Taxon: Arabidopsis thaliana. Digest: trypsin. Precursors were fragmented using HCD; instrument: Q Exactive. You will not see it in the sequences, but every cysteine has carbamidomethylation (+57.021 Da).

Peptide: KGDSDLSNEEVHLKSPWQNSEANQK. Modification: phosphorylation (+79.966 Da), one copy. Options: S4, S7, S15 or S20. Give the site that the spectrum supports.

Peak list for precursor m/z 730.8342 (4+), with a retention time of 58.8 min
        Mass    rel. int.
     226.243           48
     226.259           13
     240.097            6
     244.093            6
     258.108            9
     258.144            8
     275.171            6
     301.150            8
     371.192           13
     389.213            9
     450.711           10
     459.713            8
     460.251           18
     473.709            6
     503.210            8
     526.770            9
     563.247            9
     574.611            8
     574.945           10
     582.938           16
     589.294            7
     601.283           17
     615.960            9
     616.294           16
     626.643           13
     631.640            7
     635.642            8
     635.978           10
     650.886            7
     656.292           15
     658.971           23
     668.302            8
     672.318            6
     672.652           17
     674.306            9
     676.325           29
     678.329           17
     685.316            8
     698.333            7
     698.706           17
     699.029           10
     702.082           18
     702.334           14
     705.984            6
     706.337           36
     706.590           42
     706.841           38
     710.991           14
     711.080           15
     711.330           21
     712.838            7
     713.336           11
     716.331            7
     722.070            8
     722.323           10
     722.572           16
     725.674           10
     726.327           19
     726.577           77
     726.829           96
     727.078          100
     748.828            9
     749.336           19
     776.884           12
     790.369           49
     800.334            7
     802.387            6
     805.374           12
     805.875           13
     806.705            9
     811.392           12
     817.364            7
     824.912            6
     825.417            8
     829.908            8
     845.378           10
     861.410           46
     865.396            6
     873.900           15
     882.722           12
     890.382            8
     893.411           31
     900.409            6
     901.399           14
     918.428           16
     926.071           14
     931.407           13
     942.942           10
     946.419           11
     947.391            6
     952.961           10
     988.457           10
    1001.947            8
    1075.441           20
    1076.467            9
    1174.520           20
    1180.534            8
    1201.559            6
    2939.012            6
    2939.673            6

y10 2+ at 601.283, y6 at 676.325 and y7 at 790.369 can be matched with the modification on S15, but not with it on S20. There is a fit between y14 3+ at 582.938, y16 3+ at 658.971 and b11 at 1174.520 and S15, and none between y14 3+ at 582.938, y16 3+ at 658.971 and b11 at 1174.520 and S7. The observation of b6 at 616.294, y16 3+ at 658.971 and b11 at 1174.520 is consistent with S15 and inconsistent with S4. The modification lies on S15, hence KGDSDLSNEEVHLKS[Phospho]PWQNSEANQK.

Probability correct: 99%
Annotation:
244.093 internal NE
258.144 y2-NH3
275.171 y2
301.150 b3
389.213 y3
450.711 y8-H2O 2+
459.713 y8 2+
460.251 y4
473.709 b9 2+
503.210 b5
582.938 y14 3+
589.294 y5
601.283 y10 2+
615.960 y15 3+
616.294 b6
656.292 b12 2+
658.971 y16 3+
668.302 b17 3+
676.325 y6
685.316 b7-H2O
706.337 prec-H3PO4 4+
706.590 prec-H3PO4 4+ 13C
706.841 prec-H3PO4 4+ 13C2
710.991 b18 3+
711.330 b18 3+ 13C
712.838 b13 2+
713.336 b13 2+ 13C
726.327 prec-H2O 4+
726.577 prec-NH3 4+
726.829 prec-NH3 4+ 13C
727.078 prec-NH3 4+ 13C2
748.828 y12 2+
776.884 b14 2+
790.369 y7
800.334 b8-NH3
805.374 y13 2+
805.875 y13 2+ 13C
806.705 y20 3+
811.392 b15-H3PO4 2+
817.364 b8
824.912 y14-H3PO4 2+
825.417 y14-H3PO4 2+ 13C
865.396 y14-NH3 2+
873.900 y14 2+
882.722 b23 3+
900.409 y8-H2O
901.399 y8-NH3
918.428 y8
931.407 y24 3+
946.419 b9
952.961 b17-H3PO4 2+
1001.947 b17 2+
1174.520 b11
1201.559 y10